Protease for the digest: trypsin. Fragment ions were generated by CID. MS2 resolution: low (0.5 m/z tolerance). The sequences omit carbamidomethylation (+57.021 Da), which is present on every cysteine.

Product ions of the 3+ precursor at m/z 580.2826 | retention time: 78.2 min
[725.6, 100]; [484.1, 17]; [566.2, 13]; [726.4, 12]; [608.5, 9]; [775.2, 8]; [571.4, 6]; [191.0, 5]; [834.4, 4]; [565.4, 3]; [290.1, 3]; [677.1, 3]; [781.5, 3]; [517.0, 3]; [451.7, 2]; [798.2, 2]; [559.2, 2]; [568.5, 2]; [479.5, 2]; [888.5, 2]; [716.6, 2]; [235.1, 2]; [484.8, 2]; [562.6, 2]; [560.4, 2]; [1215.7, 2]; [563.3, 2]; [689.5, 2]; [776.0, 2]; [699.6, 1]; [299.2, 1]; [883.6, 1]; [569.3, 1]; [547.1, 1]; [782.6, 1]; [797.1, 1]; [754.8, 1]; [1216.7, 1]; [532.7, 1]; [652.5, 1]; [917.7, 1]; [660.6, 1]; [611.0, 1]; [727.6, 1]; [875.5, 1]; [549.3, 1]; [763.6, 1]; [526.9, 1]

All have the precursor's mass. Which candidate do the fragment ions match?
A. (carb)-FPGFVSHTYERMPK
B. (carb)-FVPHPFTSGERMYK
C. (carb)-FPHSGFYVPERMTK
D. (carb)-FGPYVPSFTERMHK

Choice B ((carb)-FVPHPFTSGERMYK). b and y ions matched: 5 for A, 11 for B, 6 for C and 4 for D.

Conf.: 0.85
Assignments: 191.0 [b1] | 290.1 [b2] | 451.7 [y11+++] | 484.1 [y12+++] | 517.0 [y13+++] | 608.5 [y10++] | 677.1 [y11++] | 725.6 [y12++] | 775.2 [y13++]